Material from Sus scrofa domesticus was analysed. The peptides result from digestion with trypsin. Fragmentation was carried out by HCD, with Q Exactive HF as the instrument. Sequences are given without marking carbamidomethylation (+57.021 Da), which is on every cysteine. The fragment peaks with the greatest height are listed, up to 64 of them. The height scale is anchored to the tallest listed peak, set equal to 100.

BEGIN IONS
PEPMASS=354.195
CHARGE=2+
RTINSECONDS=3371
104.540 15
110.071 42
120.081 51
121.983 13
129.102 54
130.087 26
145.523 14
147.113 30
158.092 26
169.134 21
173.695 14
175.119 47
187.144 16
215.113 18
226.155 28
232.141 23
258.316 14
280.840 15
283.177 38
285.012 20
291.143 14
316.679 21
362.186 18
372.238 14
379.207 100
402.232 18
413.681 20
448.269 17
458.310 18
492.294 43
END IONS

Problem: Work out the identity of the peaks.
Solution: 175.119 y1 +R, 232.141 y2 +G, 379.207 y3 +F, 492.294 y4 +L, 158.092 y1-NH3, 215.113 y2-NH3, 362.186 y3-NH3, 316.679 y6-H2O^2, 120.081 Imm-F

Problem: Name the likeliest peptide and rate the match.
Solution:
1. GGTLFGR	0.95

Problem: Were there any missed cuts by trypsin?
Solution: Zero missed sites.

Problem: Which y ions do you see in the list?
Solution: y1, y2, y3 and y4.

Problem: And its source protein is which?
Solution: Germinal-center associated nuclear protein (A0A8D1RU17), residues 333 to 339 (shared; other genes: 15).

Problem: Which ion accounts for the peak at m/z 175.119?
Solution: The ion y1 gives the peak at m/z 175.119; it corresponds to the last residue (R), charge 1+.